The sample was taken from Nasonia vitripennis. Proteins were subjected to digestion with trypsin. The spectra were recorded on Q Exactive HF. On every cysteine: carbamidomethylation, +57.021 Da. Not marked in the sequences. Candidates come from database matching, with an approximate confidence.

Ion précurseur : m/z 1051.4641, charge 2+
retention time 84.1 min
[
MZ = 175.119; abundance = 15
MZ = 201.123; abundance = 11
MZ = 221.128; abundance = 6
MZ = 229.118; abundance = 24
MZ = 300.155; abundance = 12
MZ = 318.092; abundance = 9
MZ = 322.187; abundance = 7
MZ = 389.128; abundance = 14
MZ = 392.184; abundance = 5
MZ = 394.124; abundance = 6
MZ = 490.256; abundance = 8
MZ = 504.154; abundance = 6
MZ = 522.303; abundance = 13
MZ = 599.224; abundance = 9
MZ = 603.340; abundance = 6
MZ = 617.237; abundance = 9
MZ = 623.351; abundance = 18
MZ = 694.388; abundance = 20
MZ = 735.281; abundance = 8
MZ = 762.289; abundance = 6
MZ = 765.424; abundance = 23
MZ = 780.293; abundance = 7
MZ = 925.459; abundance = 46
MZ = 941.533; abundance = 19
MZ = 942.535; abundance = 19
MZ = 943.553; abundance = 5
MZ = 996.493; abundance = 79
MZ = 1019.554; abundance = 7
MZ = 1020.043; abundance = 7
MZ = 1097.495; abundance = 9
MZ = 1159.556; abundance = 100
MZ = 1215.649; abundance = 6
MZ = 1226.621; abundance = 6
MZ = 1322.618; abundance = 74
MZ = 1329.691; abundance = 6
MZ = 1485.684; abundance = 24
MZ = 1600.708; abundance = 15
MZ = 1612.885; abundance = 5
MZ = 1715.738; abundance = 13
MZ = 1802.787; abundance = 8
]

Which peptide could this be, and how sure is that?
* LDASDDYYYACAATSLFR | 0.99

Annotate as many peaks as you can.
175.119 = y1 | 201.123 = a2 | 229.118 = b2 | 300.155 = b3 | 318.092 = internal-SDD | 322.187 = y2 | 389.128 = internal-DASD | 394.124 = internal-DDY | 522.303 = y4 | 599.224 = b6-H2O | 617.237 = b6 | 623.351 = y5 | 694.388 = y6 | 762.289 = b7-H2O | 765.424 = y7 | 925.459 = y8 | 996.493 = y9 | 1159.556 = y10 | 1322.618 = y11 | 1485.684 = y12 | 1600.708 = y13 | 1715.738 = y14

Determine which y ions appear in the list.
y1, y2, y4, y5, y6, y7, y8, y9, y10, y11, y12, y13 and y14.

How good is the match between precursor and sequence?
theoretical_mz=1051.4622; error=+1.8 ppm.

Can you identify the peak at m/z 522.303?
At m/z 522.303: y4, corresponding to the last 4 residues (SLFR), charge 1+.